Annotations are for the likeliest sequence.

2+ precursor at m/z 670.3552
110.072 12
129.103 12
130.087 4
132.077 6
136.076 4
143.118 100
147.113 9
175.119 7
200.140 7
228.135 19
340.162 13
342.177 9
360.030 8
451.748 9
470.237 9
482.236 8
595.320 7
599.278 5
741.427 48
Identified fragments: 129.103 (y1-H2O) | 130.087 (y1-NH3) | 143.118 (a1) | 147.113 (y1) | 200.140 (a2) | 228.135 (b2) | 340.162 (PGGQ internal) | 342.177 (b3) | 470.237 (b4) | 482.236 (PGGQAA internal) | 599.278 (b5) | 741.427 (y8)
Proposed peptides:
* (cam)-LGNQEPGGQAALK: 40%
* anything else: 60%
Observed mass: 1338.696 Da

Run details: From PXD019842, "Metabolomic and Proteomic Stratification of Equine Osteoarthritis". The sample under study is from Equus caballus. Conditions of this sample: material: synovial fluid; extract: ProteoMiner depleted. The peptides come from proteins digested with trypsin. The measurements were made on Q Exactive.